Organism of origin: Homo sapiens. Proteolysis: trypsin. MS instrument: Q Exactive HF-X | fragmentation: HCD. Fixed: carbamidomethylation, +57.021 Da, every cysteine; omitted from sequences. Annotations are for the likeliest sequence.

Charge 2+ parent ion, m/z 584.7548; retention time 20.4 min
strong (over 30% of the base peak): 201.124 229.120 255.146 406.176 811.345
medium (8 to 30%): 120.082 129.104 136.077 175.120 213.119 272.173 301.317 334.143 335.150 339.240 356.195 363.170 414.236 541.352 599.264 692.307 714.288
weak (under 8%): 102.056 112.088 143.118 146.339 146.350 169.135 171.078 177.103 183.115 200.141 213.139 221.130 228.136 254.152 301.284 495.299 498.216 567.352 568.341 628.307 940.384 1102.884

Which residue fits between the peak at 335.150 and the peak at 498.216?
Peak-to-peak difference 163.066; matches tyrosine (Y), residue mass 163.063.

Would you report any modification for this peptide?
None.

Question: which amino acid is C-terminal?
R, arginine.

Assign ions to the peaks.
- y1 +R, 175.120
- y2 +C, 335.150
- y3 +Y, 498.216
- y4 +T, 599.264
- y5 +D, 714.288
- y6 +P, 811.345
- y6^2+, 406.176
- y7 +E, 940.384
- b2 +DL, 229.120
- a2, 201.124
- immonium E, 102.056
- immonium R-NH3, 112.088
- immonium Y, 136.077

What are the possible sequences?
DLEPDTYCR
How sure: almost certain
Other candidates: none in contention

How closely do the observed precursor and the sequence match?
The error is +7.2 ppm relative to the theoretical m/z of 584.7506.

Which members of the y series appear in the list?
y1, y2, y3, y4, y5, y6 and y7.

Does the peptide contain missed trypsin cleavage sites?
None.

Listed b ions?
b2.